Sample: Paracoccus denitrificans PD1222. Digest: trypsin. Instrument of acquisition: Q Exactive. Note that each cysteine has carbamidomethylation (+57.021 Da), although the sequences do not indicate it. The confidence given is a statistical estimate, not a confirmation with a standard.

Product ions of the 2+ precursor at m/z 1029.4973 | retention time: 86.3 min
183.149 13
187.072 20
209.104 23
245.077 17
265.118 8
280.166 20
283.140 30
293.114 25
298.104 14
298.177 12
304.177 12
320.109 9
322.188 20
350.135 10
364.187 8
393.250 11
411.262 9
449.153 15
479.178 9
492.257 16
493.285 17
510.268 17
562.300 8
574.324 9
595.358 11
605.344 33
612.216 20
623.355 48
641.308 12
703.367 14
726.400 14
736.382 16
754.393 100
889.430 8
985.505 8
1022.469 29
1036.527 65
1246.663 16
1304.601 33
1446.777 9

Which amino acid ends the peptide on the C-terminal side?
Aspartate (D).

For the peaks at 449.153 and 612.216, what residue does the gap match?
That is a gap of 163.063, so it matches tyrosine (Y) (residue mass 163.063).

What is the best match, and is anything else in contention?
HAISTIMPGQPISLYEGED - almost certain, 99%

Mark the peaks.
ion	m/z
int EG	187.072
b2	209.104
y2-H2O	245.077
int YE-CO	265.118
int PIS-H2O	280.166
int PGQ	283.140
int YE	293.114
int PIS	298.177
b3-H2O	304.177
y3	320.109
b3	322.188
int YEG	350.135
int SLY	364.187
int PISL	411.262
y4	449.153
int YEGE	479.178
b5-H2O	492.257
b5	510.268
int PISLY	574.324
a6	595.358
b6-H2O	605.344
y5	612.216
b6	623.355
int PISLYE	703.367
a7	726.400
b7-H2O	736.382
b7	754.393
y9	1022.469
b10	1036.527
b12	1246.663
y12	1304.601
b14	1446.777